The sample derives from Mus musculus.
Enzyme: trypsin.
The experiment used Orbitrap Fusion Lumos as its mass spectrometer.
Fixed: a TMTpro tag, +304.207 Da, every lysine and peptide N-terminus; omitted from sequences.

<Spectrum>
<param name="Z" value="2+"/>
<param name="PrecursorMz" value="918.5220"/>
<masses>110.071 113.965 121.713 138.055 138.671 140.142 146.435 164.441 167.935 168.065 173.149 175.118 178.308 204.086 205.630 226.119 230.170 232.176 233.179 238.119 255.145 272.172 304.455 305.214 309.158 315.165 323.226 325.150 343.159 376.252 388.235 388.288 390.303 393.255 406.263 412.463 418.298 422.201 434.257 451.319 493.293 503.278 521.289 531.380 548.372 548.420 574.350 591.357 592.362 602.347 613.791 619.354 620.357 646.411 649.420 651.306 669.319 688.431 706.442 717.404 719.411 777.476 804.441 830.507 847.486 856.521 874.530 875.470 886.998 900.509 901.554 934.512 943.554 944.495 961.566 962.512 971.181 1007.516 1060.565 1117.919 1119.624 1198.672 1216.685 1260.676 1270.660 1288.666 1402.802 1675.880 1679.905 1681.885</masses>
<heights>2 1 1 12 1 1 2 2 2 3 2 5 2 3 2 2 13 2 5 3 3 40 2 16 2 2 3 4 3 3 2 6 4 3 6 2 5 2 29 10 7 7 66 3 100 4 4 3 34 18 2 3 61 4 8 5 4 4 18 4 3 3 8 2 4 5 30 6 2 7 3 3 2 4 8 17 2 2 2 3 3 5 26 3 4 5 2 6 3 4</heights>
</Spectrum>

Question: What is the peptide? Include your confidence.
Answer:
1. ESVPSASPAGTPK, probability 99%

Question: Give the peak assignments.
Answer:
* 548.372 = y2
* 521.289 = b2
* 620.357 = b3
* 592.362 = a3
* 874.530 = y6
* 434.257 = b1
* 1216.685 = y10
* 602.347 = b3-H2O
* 706.442 = y4
* 962.512 = b7
* 305.214 = intact tag
* 451.319 = y1
* 961.566 = y7
* 804.441 = b5
* 649.420 = y3
* 493.293 = a2
* 503.278 = b2-H2O
* 875.470 = b6
* 406.263 = a1
* 856.521 = y6-H2O
* 1288.666 = b11
* 1198.672 = y10-H2O
* 688.431 = y4-H2O
* 717.404 = b4
* 1270.660 = b11-H2O
* 944.495 = b7-H2O
* 847.486 = a6
* 343.159 = internal PSAS
* 934.512 = a7
* 777.476 = y5
* 1119.624 = y9
* 1260.676 = a11
* 943.554 = y7-H2O
* 226.119 = internal PAG

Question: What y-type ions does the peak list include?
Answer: y1, y2, y3, y4, y5, y6, y7, y9 and y10.